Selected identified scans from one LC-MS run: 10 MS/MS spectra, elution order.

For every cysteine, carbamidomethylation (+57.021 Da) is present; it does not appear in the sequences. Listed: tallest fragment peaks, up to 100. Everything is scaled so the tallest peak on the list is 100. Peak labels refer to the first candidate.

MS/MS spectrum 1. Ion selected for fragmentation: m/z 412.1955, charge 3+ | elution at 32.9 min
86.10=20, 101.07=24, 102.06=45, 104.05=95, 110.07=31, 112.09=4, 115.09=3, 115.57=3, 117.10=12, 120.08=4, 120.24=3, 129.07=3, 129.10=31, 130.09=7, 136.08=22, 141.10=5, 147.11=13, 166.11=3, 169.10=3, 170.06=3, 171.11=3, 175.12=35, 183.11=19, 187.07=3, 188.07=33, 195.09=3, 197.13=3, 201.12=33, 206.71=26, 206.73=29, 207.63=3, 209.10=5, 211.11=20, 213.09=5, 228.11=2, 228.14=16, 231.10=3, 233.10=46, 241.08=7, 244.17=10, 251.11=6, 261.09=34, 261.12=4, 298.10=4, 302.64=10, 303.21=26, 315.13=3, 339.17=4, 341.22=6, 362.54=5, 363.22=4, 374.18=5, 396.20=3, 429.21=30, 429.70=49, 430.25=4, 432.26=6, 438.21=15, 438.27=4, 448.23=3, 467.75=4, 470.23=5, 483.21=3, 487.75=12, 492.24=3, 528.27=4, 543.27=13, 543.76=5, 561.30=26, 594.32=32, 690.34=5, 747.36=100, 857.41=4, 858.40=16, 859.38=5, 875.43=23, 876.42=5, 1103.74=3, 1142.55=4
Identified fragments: {"101.07": "immonium Q", "102.06": "immonium E", "104.05": "immonium M", "112.09": "immonium R-NH3", "175.12": "y1", "187.07": "internal GE", "207.63": "y3-H2O^2", "228.14": "internal VQ", "233.10": "a2", "261.09": "b2", "303.21": "y2", "315.13": "internal QGE", "374.18": "y6^2", "429.21": "y7-H2O^2", "429.70": "y7-NH3^2", "432.26": "y3", "438.21": "y7^2", "487.75": "y8^2", "543.27": "y9-H2O^2", "543.76": "y9-NH3^2", "561.30": "y4", "690.34": "y5", "747.36": "y6", "857.41": "y7-H2O", "858.40": "y7-NH3", "875.43": "y7"}
What it could be:
1. MEVQGEEEKR (prob. 0.99)
Modifications: none

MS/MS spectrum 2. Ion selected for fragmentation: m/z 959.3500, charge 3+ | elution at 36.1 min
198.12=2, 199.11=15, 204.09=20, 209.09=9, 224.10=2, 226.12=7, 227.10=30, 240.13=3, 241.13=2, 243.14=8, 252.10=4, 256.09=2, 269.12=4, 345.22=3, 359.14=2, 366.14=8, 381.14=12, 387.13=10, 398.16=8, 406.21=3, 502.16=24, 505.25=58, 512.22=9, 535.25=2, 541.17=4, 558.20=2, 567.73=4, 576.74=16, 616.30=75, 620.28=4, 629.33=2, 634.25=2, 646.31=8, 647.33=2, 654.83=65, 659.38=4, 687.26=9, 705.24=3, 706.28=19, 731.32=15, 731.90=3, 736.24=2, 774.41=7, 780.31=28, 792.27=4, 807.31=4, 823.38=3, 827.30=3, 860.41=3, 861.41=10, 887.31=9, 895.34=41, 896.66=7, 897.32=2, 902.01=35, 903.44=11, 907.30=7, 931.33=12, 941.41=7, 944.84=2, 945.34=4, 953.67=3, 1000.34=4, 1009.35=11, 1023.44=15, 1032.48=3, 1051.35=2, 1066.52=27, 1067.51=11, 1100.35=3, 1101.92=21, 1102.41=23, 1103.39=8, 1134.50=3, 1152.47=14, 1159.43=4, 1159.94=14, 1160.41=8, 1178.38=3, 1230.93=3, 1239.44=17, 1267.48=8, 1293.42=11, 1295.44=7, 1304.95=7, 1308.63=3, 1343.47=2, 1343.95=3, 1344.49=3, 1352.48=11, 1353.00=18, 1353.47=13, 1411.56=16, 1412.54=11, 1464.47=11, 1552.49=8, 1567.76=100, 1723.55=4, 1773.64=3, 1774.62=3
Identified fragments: {"241.13": "a3", "252.10": "b3-NH3", "269.12": "b3", "345.22": "y3", "381.14": "b4-NH3", "387.13": "internal PEC", "398.16": "b4", "502.16": "internal PECD", "505.25": "y4", "512.22": "y8^2", "541.17": "b5-NH3", "558.20": "b5", "567.73": "y9-H2O^2", "576.74": "y9^2", "620.28": "y5", "634.25": "y10^2", "706.28": "y12^2", "780.31": "y6", "807.31": "y14^2", "887.31": "y15^2", "895.34": "y7", "944.84": "y16^2", "945.34": "y16^2 13C", "1000.34": "y17-H2O^2", "1009.35": "y17^2", "1023.44": "y8", "1101.92": "y19^2", "1102.41": "b10", "1152.47": "y9", "1159.43": "y20^2", "1159.94": "y20^2 13C", "1230.93": "y21-NH3^2", "1239.44": "y21^2", "1267.48": "y10", "1295.44": "y22-NH3^2", "1343.47": "y23-H2O^2", "1352.48": "y23^2", "1411.56": "y12", "1464.47": "b13", "1723.55": "b16", "1773.64": "y15"}
What it could be:
1. GNPECDGKEDCSDGSDEKDCDCGLR as its M+1 isotope (prob. 0.85)
Modifications: only the fixed ones

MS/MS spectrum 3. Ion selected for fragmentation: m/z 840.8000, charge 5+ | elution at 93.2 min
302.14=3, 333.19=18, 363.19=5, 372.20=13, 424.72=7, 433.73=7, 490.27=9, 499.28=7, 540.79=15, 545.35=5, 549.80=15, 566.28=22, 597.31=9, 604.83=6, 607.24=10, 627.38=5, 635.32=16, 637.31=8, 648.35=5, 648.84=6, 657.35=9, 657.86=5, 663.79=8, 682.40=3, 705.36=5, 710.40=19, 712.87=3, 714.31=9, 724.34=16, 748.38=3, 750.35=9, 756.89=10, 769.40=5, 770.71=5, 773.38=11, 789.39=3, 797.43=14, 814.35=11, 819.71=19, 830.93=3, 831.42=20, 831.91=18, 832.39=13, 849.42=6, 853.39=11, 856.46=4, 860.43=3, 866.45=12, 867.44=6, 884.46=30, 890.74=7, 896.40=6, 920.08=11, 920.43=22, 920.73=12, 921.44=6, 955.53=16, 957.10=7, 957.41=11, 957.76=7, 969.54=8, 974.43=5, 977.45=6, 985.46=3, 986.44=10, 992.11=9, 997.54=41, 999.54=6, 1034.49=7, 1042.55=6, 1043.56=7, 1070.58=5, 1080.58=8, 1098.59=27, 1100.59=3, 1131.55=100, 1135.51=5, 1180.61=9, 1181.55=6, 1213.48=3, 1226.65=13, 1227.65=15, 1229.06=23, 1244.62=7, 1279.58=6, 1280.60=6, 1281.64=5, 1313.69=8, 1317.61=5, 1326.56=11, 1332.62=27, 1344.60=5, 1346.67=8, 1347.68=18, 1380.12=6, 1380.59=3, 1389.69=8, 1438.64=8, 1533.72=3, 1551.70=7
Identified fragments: {"302.14": "internal AET", "372.20": "b3", "433.73": "b8-H2O^2", "490.27": "b9-H2O^2", "499.28": "b9^2", "540.79": "b10-H2O^2", "549.80": "b10^2", "566.28": "y10^2", "597.31": "b5", "604.83": "b11-H2O^2", "635.32": "y5", "648.35": "b12-H2O^2", "657.35": "b12^2", "682.40": "a6", "710.40": "b6", "712.87": "b13-NH3^2", "748.38": "b14-NH3^2", "750.35": "y6", "756.89": "b14^2", "797.43": "b7", "819.71": "y22^3", "832.39": "b23^3", "849.42": "y7", "853.39": "y23^3", "856.46": "a8", "866.45": "b8-H2O", "884.46": "b8", "896.40": "y24^3", "920.08": "y25^3", "969.54": "a9", "985.46": "y17^2", "997.54": "b9", "1034.49": "y9", "1080.58": "b10-H2O", "1098.59": "b10", "1131.55": "y10", "1226.65": "b11", "1227.65": "b11 13C", "1229.06": "y22^2", "1244.62": "y11", "1279.58": "y23^2", "1313.69": "b12"}
What it could be:
1. NTRPQISSLTQSQAETPSGDMHQHEGHIPNAVDSCLQK as its M+1 isotope (prob. 0.90)
Modifications: only the fixed ones

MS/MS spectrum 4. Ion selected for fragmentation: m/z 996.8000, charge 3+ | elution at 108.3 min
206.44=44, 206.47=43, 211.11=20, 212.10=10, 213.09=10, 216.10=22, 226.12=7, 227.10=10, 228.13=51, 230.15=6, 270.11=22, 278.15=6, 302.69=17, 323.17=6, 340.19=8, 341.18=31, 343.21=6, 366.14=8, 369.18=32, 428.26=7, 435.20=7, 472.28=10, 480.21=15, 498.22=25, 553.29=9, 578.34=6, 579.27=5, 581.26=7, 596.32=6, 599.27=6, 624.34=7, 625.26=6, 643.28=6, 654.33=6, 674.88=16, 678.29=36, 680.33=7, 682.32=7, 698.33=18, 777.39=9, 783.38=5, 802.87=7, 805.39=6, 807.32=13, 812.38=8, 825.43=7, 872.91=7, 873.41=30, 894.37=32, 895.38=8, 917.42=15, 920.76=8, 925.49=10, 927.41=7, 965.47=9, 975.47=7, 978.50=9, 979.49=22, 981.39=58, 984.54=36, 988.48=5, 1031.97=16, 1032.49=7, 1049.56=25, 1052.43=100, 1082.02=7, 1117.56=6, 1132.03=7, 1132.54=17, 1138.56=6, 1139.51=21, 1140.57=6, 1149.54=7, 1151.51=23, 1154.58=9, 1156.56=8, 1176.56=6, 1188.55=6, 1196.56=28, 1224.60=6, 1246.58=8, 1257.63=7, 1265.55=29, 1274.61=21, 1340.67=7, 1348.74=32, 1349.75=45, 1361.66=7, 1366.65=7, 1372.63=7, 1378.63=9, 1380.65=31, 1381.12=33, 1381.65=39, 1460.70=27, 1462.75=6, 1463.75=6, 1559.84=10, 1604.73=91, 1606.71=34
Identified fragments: {"211.11": "b2-NH3", "228.13": "b2", "270.11": "internal PDG", "340.19": "internal PEL", "369.18": "internal PDGV", "435.20": "y3", "480.21": "b5-NH3", "498.22": "internal PDGVE", "579.27": "b6-NH3", "599.27": "internal PDGVET", "624.34": "internal PELNVA", "678.29": "y6", "802.87": "y15^2", "805.39": "b15^2", "807.32": "y7", "894.37": "y8", "917.42": "y17^2", "920.76": "y26^3", "981.39": "y9", "1031.97": "y19^2", "1052.43": "y10", "1082.02": "b21-H2O^2", "1132.03": "y21^2", "1132.54": "y21^2 13C", "1151.51": "y11", "1196.56": "y22^2", "1265.55": "y12", "1274.61": "y24^2", "1366.65": "b13-NH3", "1378.63": "y13", "1380.65": "y26^2", "1604.73": "y15"}
What it could be:
1. LNPDGVETVNDTKPELNVASSEGGEMER as its M+1 isotope (prob. 0.85)
Modifications: none

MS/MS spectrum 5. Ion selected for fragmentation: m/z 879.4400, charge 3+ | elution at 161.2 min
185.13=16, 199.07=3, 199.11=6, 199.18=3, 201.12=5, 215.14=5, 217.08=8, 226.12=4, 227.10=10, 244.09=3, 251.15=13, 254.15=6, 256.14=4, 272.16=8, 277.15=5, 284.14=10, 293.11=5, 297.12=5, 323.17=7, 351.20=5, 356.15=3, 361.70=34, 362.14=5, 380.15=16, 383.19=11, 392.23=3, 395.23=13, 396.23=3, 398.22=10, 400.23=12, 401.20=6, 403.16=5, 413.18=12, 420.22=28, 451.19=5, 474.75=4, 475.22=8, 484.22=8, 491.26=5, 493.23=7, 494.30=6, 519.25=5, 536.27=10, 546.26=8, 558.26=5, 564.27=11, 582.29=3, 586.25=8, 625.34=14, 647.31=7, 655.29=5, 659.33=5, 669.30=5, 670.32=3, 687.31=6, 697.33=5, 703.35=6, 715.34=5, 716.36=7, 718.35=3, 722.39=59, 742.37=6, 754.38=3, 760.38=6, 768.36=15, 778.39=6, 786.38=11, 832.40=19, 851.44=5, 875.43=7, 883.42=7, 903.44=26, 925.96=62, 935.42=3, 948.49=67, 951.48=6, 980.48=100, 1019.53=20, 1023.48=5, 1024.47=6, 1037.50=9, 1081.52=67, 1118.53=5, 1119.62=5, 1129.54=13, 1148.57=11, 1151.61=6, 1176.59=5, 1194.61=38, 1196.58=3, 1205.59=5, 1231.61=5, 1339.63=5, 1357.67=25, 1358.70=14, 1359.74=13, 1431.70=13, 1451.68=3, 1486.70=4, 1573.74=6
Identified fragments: {"199.11": "internal PE-CO", "215.14": "internal LT", "226.12": "internal PQ", "227.10": "internal PE", "254.15": "b3-H2O", "256.14": "internal PW-CO", "272.16": "b3", "284.14": "internal PW", "323.17": "internal PPQ", "361.70": "y6^2", "400.23": "y3", "403.16": "internal TWD", "413.18": "internal PWE", "420.22": "internal PPQP", "474.75": "y8^2", "484.22": "internal APWE", "625.34": "y5", "697.33": "b7-H2O", "715.34": "b7", "716.36": "y12^2", "722.39": "y6", "768.36": "b8-H2O", "786.38": "b8", "851.44": "y7", "925.96": "y17^2", "948.49": "y8", "980.48": "b10", "1019.53": "y9", "1037.50": "b11", "1081.52": "y21-NH3^2", "1148.57": "y10", "1205.59": "b13", "1431.70": "y12"}
What it could be:
1. GLTWDAAAPPGPAPWEAPEPPQPQR (prob. 0.99)
Modifications: none
Another precursor seems to contribute: LASEYLTPEEMVTFK, charge 2, m/z 879.44; its peaks: b2 185.13, y3 395.23, b4 401.20, y4 494.30, b5 564.27, y6 754.38, y7 883.42, y10 1194.61, y11 1357.67, y13 1573.74

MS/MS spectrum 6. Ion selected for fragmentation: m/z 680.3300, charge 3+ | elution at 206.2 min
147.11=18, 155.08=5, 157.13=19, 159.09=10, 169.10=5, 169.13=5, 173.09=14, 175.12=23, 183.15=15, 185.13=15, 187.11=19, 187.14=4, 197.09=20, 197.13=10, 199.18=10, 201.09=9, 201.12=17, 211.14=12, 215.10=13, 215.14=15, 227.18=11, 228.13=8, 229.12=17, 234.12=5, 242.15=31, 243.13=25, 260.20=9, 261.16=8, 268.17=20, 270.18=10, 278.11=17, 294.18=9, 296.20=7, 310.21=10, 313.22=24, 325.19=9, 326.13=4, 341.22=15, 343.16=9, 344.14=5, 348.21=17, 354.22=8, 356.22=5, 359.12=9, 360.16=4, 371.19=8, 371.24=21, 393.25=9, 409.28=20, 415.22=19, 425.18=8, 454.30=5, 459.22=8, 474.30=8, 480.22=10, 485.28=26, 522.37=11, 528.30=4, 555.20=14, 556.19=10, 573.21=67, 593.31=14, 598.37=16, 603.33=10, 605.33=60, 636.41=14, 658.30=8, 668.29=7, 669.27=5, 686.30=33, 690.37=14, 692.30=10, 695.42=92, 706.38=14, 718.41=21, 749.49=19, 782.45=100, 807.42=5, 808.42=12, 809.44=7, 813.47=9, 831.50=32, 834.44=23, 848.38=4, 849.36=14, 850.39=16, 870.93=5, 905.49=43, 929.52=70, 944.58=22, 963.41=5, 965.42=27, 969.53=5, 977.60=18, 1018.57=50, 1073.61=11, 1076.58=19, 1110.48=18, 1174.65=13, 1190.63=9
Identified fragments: {"175.12": "y1", "187.11": "a2", "197.09": "b2-H2O", "215.10": "b2", "325.19": "internal PLN", "326.13": "b3-H2O", "343.16": "internal NDI", "344.14": "b3", "348.21": "y6^2", "354.22": "y3-NH3", "359.12": "internal END", "371.24": "y3", "425.18": "internal YNF", "485.28": "y4", "555.20": "b5-H2O", "556.19": "b5-NH3", "573.21": "b5", "598.37": "y5", "658.30": "a6", "668.29": "b6-H2O", "669.27": "b6-NH3", "686.30": "b6", "695.42": "y6", "782.45": "y7", "849.36": "b7", "929.52": "y8", "963.41": "b8", "1076.58": "y9", "1110.48": "b9", "1190.63": "y10"}
What it could be:
1. [Acetyl]-ATENDIYNFFSPLNPVR (prob. 0.99)
Modifications: acetylation on the N-terminus

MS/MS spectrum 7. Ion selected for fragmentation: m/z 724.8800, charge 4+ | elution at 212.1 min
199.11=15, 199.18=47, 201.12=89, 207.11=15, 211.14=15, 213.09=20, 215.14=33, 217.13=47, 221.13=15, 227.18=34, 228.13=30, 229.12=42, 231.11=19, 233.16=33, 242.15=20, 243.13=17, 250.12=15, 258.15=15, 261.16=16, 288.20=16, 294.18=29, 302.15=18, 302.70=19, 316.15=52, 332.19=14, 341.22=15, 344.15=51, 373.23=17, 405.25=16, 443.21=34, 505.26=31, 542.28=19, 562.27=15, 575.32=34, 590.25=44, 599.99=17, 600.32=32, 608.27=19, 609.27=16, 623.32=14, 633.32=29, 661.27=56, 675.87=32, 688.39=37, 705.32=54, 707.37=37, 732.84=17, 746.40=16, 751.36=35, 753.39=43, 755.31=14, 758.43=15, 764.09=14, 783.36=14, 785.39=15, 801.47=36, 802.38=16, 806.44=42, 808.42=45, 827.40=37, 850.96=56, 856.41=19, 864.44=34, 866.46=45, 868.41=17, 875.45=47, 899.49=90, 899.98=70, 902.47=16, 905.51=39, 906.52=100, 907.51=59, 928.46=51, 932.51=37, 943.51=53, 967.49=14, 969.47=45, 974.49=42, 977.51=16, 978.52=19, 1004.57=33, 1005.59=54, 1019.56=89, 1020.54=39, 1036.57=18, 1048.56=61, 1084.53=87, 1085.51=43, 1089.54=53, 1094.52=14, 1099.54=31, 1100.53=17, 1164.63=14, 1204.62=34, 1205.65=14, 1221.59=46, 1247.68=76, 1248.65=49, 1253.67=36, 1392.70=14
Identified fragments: {"221.13": "a2", "231.11": "b2-H2O", "258.15": "y2-NH3", "332.19": "y3", "505.26": "y9-H2O^2", "599.99": "y17^3", "600.32": "y17^3 13C", "608.27": "b5", "623.32": "y5", "705.32": "b6", "802.38": "b7", "827.40": "y7", "850.96": "y16^2", "899.49": "y17^2", "928.46": "y8", "1084.53": "y10", "1099.54": "b10", "1221.59": "y11", "1392.70": "b13"}
What it could be:
1. FTFPDPPPLSPPVLGLHGVTFGYQGQK (prob. 0.90)
Modifications: none

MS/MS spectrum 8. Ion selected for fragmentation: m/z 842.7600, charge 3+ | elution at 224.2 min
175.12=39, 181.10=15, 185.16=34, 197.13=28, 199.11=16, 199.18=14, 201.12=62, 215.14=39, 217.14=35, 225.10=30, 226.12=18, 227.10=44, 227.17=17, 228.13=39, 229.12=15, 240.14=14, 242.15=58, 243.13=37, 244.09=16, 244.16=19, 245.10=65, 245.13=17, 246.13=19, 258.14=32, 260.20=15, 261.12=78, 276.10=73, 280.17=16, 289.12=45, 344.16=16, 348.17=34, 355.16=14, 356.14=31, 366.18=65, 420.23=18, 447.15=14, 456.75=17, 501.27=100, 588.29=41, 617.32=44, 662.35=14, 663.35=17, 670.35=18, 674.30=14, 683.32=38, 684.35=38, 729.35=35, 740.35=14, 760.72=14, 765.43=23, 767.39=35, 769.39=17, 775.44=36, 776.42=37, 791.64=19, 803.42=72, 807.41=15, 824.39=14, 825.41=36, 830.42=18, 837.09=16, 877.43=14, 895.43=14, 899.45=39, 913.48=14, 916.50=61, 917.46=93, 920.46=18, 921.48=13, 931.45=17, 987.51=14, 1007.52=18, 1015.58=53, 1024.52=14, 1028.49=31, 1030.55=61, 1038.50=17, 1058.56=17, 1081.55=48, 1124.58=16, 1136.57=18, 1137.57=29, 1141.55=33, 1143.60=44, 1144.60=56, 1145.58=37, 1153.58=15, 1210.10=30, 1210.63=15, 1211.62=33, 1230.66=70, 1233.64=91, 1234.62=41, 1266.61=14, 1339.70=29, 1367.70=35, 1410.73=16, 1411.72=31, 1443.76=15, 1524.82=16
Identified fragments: {"201.12": "a2", "229.12": "b2", "258.14": "y2-H2O", "348.17": "b3-H2O", "355.16": "internal PQE", "366.18": "b3", "501.27": "y4", "588.29": "y5", "683.32": "b12-H2O^2", "684.35": "y12^2", "729.35": "b6", "830.42": "b7", "837.09": "precursor-NH3^3", "899.45": "y16^2", "917.46": "y8", "1028.49": "b9-H2O", "1030.55": "y9", "1141.55": "b10-H2O", "1230.66": "y11", "1367.70": "y12"}
What it could be:
1. EVHSYLTDTLHSLISELSPQEK (prob. 0.90)
Modifications: none

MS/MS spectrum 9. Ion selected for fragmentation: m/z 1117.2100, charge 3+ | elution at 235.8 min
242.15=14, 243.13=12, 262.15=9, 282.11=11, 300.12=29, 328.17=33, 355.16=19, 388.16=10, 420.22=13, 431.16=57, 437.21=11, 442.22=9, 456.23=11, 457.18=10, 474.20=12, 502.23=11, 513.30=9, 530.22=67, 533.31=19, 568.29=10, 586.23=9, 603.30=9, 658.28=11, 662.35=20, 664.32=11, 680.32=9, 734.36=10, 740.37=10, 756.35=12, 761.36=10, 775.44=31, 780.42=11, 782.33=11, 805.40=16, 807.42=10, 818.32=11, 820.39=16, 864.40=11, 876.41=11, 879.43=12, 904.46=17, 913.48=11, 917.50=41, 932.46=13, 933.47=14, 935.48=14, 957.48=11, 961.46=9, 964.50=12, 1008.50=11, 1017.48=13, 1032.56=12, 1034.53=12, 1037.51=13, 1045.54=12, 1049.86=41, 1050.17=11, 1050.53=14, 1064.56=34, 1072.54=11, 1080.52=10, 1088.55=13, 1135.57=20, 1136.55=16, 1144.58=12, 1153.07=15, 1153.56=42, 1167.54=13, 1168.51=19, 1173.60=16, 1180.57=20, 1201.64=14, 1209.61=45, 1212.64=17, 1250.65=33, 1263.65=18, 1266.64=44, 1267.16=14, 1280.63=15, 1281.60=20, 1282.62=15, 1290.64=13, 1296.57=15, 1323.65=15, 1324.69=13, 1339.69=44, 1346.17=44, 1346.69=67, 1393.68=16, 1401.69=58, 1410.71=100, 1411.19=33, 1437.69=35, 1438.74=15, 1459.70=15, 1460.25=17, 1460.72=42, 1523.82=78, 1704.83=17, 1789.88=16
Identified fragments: {"242.15": "internal IAG", "282.11": "b3-H2O", "300.12": "b3", "328.17": "internal PMV", "388.16": "internal VQC", "420.22": "y3", "431.16": "b4", "437.21": "internal GEHI", "502.23": "a5", "513.30": "y8^2", "530.22": "b5", "533.31": "y4", "658.28": "b6", "662.35": "y5", "775.44": "y6", "818.32": "b7", "1088.55": "y20^2", "1144.58": "y21-NH3^2", "1153.07": "y21^2", "1153.56": "y21^2 13C", "1209.61": "y22^2", "1339.69": "y12", "1346.17": "y24^2", "1393.68": "y13-NH3", "1401.69": "y25-NH3^2", "1410.71": "y13", "1523.82": "y14"}
What it could be:
1. SDPMVQCIIEESGEHIIAGAGELHLEICLK as its M+1 isotope (prob. 0.90)
Modifications: only the fixed ones

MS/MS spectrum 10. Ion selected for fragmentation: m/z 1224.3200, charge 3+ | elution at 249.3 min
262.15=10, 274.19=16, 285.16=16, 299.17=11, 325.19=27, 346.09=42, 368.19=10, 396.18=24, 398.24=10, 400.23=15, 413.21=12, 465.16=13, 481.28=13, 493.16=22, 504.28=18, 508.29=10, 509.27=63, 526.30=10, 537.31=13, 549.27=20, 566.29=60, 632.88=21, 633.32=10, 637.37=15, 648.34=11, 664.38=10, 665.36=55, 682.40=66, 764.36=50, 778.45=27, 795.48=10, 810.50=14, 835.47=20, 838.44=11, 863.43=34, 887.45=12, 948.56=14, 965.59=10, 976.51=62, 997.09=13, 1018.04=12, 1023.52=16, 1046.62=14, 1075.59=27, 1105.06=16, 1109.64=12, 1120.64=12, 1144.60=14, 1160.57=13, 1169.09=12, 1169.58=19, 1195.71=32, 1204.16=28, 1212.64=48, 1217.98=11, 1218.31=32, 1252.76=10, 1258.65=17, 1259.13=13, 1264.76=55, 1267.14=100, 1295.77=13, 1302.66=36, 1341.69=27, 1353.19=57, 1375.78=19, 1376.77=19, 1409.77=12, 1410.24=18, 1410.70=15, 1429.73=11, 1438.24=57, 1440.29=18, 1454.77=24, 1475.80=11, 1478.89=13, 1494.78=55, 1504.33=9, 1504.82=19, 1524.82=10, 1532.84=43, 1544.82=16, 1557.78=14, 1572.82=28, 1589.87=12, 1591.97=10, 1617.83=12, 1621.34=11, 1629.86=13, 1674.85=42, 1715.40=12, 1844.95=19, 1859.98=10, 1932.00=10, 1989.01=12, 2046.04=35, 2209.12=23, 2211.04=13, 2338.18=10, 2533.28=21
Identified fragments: {"262.15": "y2", "285.16": "internal LGN", "299.17": "b3", "325.19": "internal PVQ", "396.18": "b4-NH3", "398.24": "internal LGNL", "413.21": "b4", "504.28": "y4", "508.29": "b5-H2O", "509.27": "b5-NH3", "526.30": "b5", "566.29": "b6-NH3", "633.32": "y5", "664.38": "b7-H2O", "665.36": "b7-NH3", "682.40": "b7", "764.36": "y6", "778.45": "b8-NH3", "795.48": "b8", "835.47": "b9-NH3", "863.43": "y7", "948.56": "b10-NH3", "965.59": "b10", "976.51": "y8", "1023.52": "y19^2", "1075.59": "y9", "1105.06": "y20^2", "1120.64": "b12-NH3", "1160.57": "y21-NH3^2", "1169.09": "y21^2", "1212.64": "y10", "1217.98": "precursor-H2O^3", "1218.31": "precursor-NH3^3", "1258.65": "y23-NH3^2", "1267.14": "y23^2", "1302.66": "y24^2", "1341.69": "y11", "1353.19": "y25^2", "1429.73": "y27-NH3^2", "1438.24": "y27^2", "1454.77": "y12", "1494.78": "y28^2", "1572.82": "y30^2", "1617.83": "y13", "1674.85": "y14", "1844.95": "y16", "1932.00": "y17", "1989.01": "y18", "2046.04": "y19", "2209.12": "y20", "2533.28": "y23"}
What it could be:
1. QLGNLGVLGITAPVQYGGSGLGYLEHVLVMEEISR as its M+1 isotope (prob. 0.90)
Modifications: none

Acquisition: Source organism: Homo sapiens. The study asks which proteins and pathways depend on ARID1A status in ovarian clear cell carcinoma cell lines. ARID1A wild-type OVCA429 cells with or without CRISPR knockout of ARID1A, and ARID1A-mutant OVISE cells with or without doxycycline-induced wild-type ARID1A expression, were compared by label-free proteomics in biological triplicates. Sample details: strain: OVISE; material: cultured cells; genotype: ARID1A mutant with tet-inducible wild-type ARID1A; treatment: doxycycline (ARID1A induction); dose: 1 µg/ml; time: 96 h; medium: RPMI 1640 with 10% fetal calf serum. Cleavage enzyme: trypsin. Fragmentation method: HCD.